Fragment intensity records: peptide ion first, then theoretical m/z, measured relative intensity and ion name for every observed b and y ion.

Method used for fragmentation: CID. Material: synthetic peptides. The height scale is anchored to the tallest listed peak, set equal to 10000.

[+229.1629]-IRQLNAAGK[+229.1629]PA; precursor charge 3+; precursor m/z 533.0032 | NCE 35
1098.6469, int 339 = y9
1053.6366, int 847 = b8
996.6152, int 509 = b7
970.5883, int 339 = y8
925.5781, int 678 = b6
857.5042, int 847 = y7
854.5410, int 678 = b5
743.4613, int 2374 = y6
740.4980, int 847 = b4
705.9509, int 10000 = b9 2+
672.4242, int 5087 = y5
627.4139, int 7289 = b3
601.3871, int 7798 = y4
544.3656, int 678 = y3
499.3554, int 4748 = b2
498.8112, int 4408 = b7 2+
485.7978, int 1357 = y8 2+
463.2927, int 6950 = b6 2+
429.2558, int 170 = y7 2+
427.7741, int 5087 = b5 2+
372.2343, int 170 = y6 2+
370.7527, int 678 = b4 2+
343.2543, int 847 = b1
314.2106, int 1187 = b3 2+
301.1972, int 170 = y4 2+
250.1813, int 1017 = b2 2+
187.1077, int 2713 = y2

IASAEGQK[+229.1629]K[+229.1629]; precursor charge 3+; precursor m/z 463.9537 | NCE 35
657.3203, int 200 = b7
638.8849, int 1500 = y8 2+
603.3663, int 10000 = y7 2+
559.8503, int 1200 = y6 2+
529.2617, int 200 = b6
524.3318, int 3301 = y5 2+
507.7927, int 1801 = b8 2+
472.2402, int 300 = b5
459.8105, int 2400 = y4 2+
431.2997, int 900 = y3 2+
376.2757, int 1899 = y1
367.2704, int 1000 = y2 2+
343.1976, int 300 = b4
272.1605, int 300 = b3
185.1284, int 800 = b2

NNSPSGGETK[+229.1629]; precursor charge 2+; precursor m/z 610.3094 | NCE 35
991.5258, int 1801 = y8
904.4937, int 10000 = y7
844.3431, int 300 = b9
807.4410, int 600 = y6
743.2955, int 600 = b8
720.4089, int 1300 = y5
663.3875, int 1500 = y4
606.3660, int 100 = y3
557.2314, int 800 = b6
553.2880, int 600 = y9 2+
500.2100, int 400 = b5
496.2665, int 6001 = y8 2+
477.3234, int 2600 = y2
452.7505, int 6602 = y7 2+
413.1779, int 200 = b4
404.2241, int 400 = y6 2+
376.2757, int 1300 = y1
316.1252, int 2000 = b3
229.0931, int 2500 = b2

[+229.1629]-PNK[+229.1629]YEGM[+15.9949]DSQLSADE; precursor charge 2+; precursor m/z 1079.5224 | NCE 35
1409.7135, int 1428 = b8
1090.6298, int 1786 = b5
1005.9958, int 10000 = b14 2+
961.5871, int 714 = b4
948.4823, int 1428 = b13 2+
916.4145, int 1071 = y14 2+
912.9637, int 1786 = b12 2+
869.4478, int 3928 = b11 2+
812.9057, int 3215 = b10 2+
798.5238, int 1071 = b3
749.3312, int 1071 = y7
705.3604, int 3572 = b8 2+

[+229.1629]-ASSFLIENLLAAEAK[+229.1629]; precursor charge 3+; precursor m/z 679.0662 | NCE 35
1388.7987, int 370 = b11
1317.7616, int 555 = b10
1204.6775, int 741 = b9
1091.5934, int 741 = b8
1058.6407, int 926 = y8
977.5505, int 741 = b7
867.9956, int 185 = y14 2+
848.5079, int 1851 = b6
831.5137, int 7405 = y6
824.4796, int 185 = y13 2+
735.4238, int 741 = b5
718.4297, int 3703 = y5
650.8873, int 2407 = y10 2+
647.3926, int 5556 = y4
622.3398, int 370 = b4
594.3453, int 926 = y9 2+
576.3555, int 7034 = y3
529.8240, int 370 = y8 2+
475.2714, int 370 = b3
447.3128, int 9073 = y2
416.2605, int 370 = y6 2+
376.2757, int 10000 = y1
359.7185, int 370 = y5 2+
288.6814, int 185 = y3 2+

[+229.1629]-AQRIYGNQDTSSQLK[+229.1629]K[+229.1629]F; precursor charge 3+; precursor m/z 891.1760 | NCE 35
1791.9187, int 123 = b14
1678.8346, int 123 = b13
1550.7760, int 247 = b12
1511.8834, int 123 = y9
1463.7440, int 247 = b11
1396.8564, int 1235 = y8
1376.7120, int 247 = b10
1295.8087, int 370 = y7
1275.6643, int 4939 = b9
1208.7767, int 494 = y6
1186.1604, int 370 = y16 2+
1160.6373, int 370 = b8
1121.7446, int 494 = y5
1075.0919, int 1357 = b15 2+
1044.0804, int 370 = y14 2+
1032.5787, int 370 = b7
993.6861, int 1357 = y4
987.5385, int 617 = y13 2+
918.5359, int 123 = b6
906.0068, int 247 = y12 2+
880.6021, int 1357 = y3
877.4961, int 370 = y11 2+
861.5144, int 864 = b5
839.9210, int 3333 = b13 2+
820.4746, int 370 = y10 2+
775.8917, int 370 = b12 2+
756.4453, int 1111 = y9 2+
732.3757, int 370 = b11 2+
698.9318, int 10000 = y8 2+
688.8596, int 494 = b10 2+
648.4080, int 864 = y7 2+
638.3358, int 4939 = b9 2+
604.8920, int 1111 = y6 2+
585.3670, int 494 = b3
580.8223, int 247 = b8 2+
561.3760, int 494 = y5 2+
523.3442, int 1111 = y2
516.7930, int 247 = b7 2+
497.3467, int 370 = y4 2+
440.8047, int 370 = y3 2+
429.2659, int 123 = b2
301.2073, int 123 = b1

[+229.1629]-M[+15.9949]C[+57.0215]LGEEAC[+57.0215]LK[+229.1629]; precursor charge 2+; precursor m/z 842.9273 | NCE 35
1309.5789, int 4099 = b9
1308.6489, int 5098 = y9
1196.4948, int 1300 = b8
1148.6183, int 4099 = y8
1036.4641, int 5098 = b7
1035.5342, int 10000 = y7
978.5128, int 2000 = y6
965.4269, int 3799 = b6
849.4702, int 4900 = y5
720.4276, int 9399 = y4
707.3418, int 1000 = b4
650.3203, int 2500 = b3
649.3904, int 4500 = y3
537.2363, int 1200 = b2
489.3598, int 2900 = y2
377.2056, int 2100 = b1
376.2757, int 6299 = y1

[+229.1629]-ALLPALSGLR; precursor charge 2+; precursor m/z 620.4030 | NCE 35
1065.6869, int 1200 = b9
952.6029, int 1300 = b8
939.5986, int 2900 = y9
895.5814, int 800 = b7
826.5145, int 3201 = y8
808.5494, int 1700 = b6
713.4304, int 10000 = y7
695.4653, int 3101 = b5
624.4282, int 100 = b4
545.3406, int 400 = y5
527.3754, int 7402 = b3
432.2565, int 500 = y4
414.2914, int 5801 = b2
413.7609, int 500 = y8 2+
345.2245, int 200 = y3
301.2073, int 3101 = b1
273.1739, int 1000 = y5 2+
175.1190, int 200 = y1

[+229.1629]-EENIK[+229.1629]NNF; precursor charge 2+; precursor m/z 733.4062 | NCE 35
1186.6832, int 200 = b6
1107.5996, int 3401 = y7
1072.6403, int 800 = b5
978.5570, int 4900 = y6
864.5141, int 2000 = y5
751.4300, int 4199 = y4
715.3824, int 6201 = b4
650.8667, int 10000 = b7 2+
602.2983, int 6201 = b3
593.8452, int 5698 = b6 2+
536.8238, int 6899 = b5 2+
489.7821, int 800 = y6 2+
488.2554, int 4199 = b2
359.2128, int 3201 = b1

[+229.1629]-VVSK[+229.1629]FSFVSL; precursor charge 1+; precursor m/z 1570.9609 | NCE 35
1439.8662, int 3601 = b9
1352.8342, int 10000 = b8
1253.7659, int 5801 = b7
1242.7295, int 1400 = y9
1143.6611, int 1400 = y8
1106.6974, int 1899 = b6
1056.6292, int 500 = y7
1019.6653, int 2600 = b5
872.5970, int 1899 = b4

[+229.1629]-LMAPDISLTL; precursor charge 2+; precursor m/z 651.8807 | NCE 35
1070.6117, int 10000 = b8
960.5070, int 1667 = y9
957.5276, int 2500 = b7
870.4957, int 4166 = b6
758.4294, int 1667 = y7
545.3318, int 1667 = b3
433.2657, int 1667 = y4
343.2543, int 834 = b1
233.1496, int 4166 = y2

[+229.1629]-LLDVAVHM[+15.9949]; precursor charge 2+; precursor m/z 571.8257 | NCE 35
977.5981, int 400 = b7
840.5392, int 10000 = b6
800.3971, int 200 = y7
741.4708, int 3401 = b5
687.3130, int 100 = y6
670.4337, int 800 = b4
489.3027, int 5898 = b7 2+
473.2177, int 400 = y4
456.3383, int 800 = b2
402.1806, int 600 = y3
343.2543, int 600 = b1
303.1122, int 2800 = y2
237.1125, int 400 = y4 2+
166.0532, int 100 = y1